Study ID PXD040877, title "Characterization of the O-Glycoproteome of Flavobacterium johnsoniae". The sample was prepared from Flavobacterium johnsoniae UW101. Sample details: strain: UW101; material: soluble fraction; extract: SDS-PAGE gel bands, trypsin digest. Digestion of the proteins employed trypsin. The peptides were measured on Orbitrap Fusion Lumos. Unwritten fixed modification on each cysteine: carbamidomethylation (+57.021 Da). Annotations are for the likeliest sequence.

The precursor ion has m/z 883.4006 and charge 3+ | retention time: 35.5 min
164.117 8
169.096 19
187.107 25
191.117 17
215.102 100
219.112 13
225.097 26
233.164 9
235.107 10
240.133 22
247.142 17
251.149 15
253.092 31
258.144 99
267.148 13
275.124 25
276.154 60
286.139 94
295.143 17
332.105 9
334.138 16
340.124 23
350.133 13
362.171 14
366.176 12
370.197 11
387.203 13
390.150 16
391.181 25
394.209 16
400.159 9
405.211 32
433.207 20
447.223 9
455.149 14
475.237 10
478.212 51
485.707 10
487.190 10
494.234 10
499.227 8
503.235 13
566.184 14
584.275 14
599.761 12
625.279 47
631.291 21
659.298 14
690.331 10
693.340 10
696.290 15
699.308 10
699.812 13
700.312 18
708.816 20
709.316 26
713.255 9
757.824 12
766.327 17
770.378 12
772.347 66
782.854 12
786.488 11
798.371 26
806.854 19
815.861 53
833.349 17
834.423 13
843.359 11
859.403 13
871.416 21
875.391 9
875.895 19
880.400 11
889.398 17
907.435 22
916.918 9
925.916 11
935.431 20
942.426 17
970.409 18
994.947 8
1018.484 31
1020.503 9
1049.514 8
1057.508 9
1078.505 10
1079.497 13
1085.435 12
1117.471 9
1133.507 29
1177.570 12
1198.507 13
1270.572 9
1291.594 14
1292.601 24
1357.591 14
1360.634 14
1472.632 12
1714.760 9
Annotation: 276.154 (y2 +EK), 391.181 (y3 +D), 478.212 (y4 +S), 625.279 (y5 +F), 772.347 (y6 +F), 871.416 (y7 +V), 1018.484 (y8 +F), 1133.507 (y9 +D), 1270.572 (y10 +H), 1357.591 (y11 +S), 1472.632 (y12 +D), 925.916 (y15++ +HLQ), 215.102 (b2 +VD), 286.139 (b3 +A), 433.207 (b4 +F), 798.371 (b7 +IDH), 935.431 (b8 +H), 1291.594 (b11 +LQD), 815.861 (b14++ +SHD), 889.398 (b15++ +F), 916.918 (y15-H2O++), 806.854 (b14-H2O++), 187.107 (a2), 258.144 (a3), 405.211 (a4), 770.378 (a7), 907.435 (a8), 191.117 (internal AF-CO), 219.112 (internal AF), 225.097 (internal SH), 235.107 (internal FS), 247.142 (internal FV), 251.149 (internal HL), 253.092 (internal DH), 267.148 (internal FF-CO), 275.124 (internal HH), 295.143 (internal FF), 332.105 (internal SDE), 334.138 (internal DAF), 340.124 (internal DSH), 350.133 (internal FSD), 362.171 (internal DFV), 366.176 (internal IDH), 390.150 (internal DHH), 394.209 (internal FVF), 400.159 (internal HDF), 447.223 (internal DAFI), 455.149 (internal DSHD), 487.190 (internal SHDF), 494.234 (internal HLQD), 499.227 (internal HDFV), 503.235 (internal IDHH)
Proposed peptide: VDAFIDHHLQDSHDFVFFSDEK
Estimated probability: 99%
Modifications: none | Chemical formula: C121H166N30O38 | Calculated mass: 2647.1979 Da | Matched intensity: 67% | Source protein: ATP synthase subunit a (atpB, A5FL30) | Residues: 64-85 | Organism: Flavobacterium johnsoniae